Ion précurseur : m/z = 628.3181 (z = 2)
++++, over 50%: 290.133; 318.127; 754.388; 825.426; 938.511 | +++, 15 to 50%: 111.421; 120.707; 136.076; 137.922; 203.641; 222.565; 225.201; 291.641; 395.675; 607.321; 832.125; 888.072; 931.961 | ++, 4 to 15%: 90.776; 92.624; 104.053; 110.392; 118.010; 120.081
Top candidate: MWLAFGDFLR
Probability correct: 90%
Modified residues: none; Chemical formula: C61H86N14O13S; Matched intensity: 61%; Cleavages seen: 4 of 9; Measured neutral mass: 1254.622 Da; Order not shown by the fragments: M1-W2, G6-R10
What each peak is: 938.511: y8+; 290.133: a2+; 825.426: y7+; 318.127: b2+; 754.388: y6+; 607.321: y5+; 104.053: imm. M; 120.081: imm. F

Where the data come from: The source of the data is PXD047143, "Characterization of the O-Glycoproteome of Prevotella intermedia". This one is from Prevotella intermedia ATCC 25611 = DSM 20706. Sample details: strain: ATCC 25611. Protease: trypsin. For these measurements the instrument was Orbitrap Fusion Lumos.